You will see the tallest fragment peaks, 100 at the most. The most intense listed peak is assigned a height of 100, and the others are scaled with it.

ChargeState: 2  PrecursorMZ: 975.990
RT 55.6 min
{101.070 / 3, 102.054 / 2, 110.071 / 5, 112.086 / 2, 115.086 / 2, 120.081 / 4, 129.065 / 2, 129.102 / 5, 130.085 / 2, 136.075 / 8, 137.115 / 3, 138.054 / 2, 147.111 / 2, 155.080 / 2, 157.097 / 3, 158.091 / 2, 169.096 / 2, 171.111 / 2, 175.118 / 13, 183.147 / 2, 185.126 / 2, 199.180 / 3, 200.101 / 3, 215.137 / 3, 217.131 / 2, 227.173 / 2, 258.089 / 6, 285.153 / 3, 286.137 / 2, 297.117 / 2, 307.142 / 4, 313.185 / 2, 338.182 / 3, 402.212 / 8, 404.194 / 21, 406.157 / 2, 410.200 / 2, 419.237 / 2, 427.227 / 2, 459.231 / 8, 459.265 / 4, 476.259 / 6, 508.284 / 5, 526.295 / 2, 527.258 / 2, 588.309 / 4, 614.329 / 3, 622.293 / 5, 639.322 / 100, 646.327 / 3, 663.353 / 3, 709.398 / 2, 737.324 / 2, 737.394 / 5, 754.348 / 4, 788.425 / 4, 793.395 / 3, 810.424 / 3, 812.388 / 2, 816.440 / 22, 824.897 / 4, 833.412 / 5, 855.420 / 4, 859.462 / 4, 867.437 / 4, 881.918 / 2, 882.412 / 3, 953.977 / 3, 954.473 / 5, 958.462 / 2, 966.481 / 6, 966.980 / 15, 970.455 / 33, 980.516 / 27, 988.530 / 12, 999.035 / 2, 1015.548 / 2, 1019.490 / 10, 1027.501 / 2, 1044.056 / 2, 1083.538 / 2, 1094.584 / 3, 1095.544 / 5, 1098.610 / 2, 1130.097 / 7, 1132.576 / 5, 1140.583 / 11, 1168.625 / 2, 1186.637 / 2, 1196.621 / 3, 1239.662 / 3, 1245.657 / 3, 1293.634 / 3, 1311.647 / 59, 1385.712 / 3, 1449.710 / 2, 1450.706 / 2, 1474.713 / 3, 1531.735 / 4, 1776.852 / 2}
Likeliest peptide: LGNPTRSEDLLDYGPFR isolated at M+1
Confidence in the match: 0.90
Share of listed intensity explained: 61% | Species: Homo sapiens | Measured neutral mass: 1949.965 Da (M+1 peak) | Residues the ladder does not order: L1-G2, P4-E8, P15-F16
Explained peaks: 102.05: Imm-E; 112.09: Imm-R-NH3; 120.08: Imm-F; 136.08: Imm-Y; 155.08: int GP; 158.09: y1-NH3; 171.11: b2; 175.12: y1; 199.18: int LL-CO; 227.17: int LL; 285.15: b3; 402.21: y3-NH3; 419.24: y3; 459.23: y4-NH3; 476.26: y4; 622.29: y5-NH3; 639.32: y5; 737.32: y6-NH3; 754.35: y6; 824.90: y14-NH3++; 833.41: y14++; 855.42: b8; 867.44: y7; 881.92: y15-NH3++; 882.41: y15-NH3++ isotope; 966.48: prec-H2O++; 966.98: prec-NH3++; 970.46: b9; 980.52: y8; 1083.54: b10; 1095.54: y9; 1168.63: a11; 1196.62: b11; 1293.63: b12-H2O; 1311.65: b12; 1449.71: y12-H2O; 1450.71: y12-H2O isotope; 1474.71: b13; 1531.74: b14

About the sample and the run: The sample originates from Homo sapiens. Proteins were proteolysed with trypsin. Fragmentation type: HCD.